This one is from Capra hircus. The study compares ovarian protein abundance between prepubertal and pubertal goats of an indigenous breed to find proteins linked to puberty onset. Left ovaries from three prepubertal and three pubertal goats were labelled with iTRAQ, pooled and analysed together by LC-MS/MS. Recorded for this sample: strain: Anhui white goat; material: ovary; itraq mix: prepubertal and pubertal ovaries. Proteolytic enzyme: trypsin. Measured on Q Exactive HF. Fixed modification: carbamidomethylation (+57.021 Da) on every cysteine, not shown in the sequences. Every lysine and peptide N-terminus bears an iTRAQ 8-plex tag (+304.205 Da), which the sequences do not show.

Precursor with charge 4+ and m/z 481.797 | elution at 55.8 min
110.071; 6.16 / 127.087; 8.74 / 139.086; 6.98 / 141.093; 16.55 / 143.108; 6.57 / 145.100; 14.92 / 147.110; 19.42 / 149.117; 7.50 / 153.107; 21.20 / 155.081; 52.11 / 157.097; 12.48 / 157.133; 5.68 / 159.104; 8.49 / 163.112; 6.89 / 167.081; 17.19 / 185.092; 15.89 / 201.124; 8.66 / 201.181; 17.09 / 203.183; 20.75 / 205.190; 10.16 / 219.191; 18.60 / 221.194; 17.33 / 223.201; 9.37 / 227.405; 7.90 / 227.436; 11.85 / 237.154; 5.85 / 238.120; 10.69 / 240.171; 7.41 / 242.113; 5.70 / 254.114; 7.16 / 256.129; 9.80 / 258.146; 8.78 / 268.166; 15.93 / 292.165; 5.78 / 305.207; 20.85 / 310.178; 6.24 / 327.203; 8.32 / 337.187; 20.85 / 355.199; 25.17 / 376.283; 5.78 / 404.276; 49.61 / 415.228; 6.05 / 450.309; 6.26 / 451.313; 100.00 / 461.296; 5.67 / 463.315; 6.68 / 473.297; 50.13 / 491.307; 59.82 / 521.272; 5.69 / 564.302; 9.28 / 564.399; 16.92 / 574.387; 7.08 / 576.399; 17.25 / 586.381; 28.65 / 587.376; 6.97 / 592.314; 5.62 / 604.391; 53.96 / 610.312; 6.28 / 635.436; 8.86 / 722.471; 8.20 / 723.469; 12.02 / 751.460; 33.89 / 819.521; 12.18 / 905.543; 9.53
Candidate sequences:
1. VSLFPGLSPSALK (prob. 99%)
Mods: only the fixed ones; Calculated monoisotopic mass: 1923.1655 Da; Bonds covered: 10 of 12
Fragment assignments: y1 = 451.313 | b2 = 491.307 | b3 = 604.391 | internal-PG = 155.081 | b2-H2O = 473.297 | b1 = 404.276 | b4 = 751.460 | b3-H2O = 586.381 | a3 = 576.399 | internal-SP-H2O = 167.081 | y2 = 564.399 | internal-PGL = 268.166 | internal-SP = 185.092 | internal-SP-CO = 157.097 | y5 = 819.521 | a4 = 723.469 | internal-PSA = 256.129 | b6 = 905.543 | y3 = 635.436 | internal-PG-CO = 127.087 | y4 = 722.471 | a2 = 463.315 | internal-LFPG = 415.228 | a1 = 376.283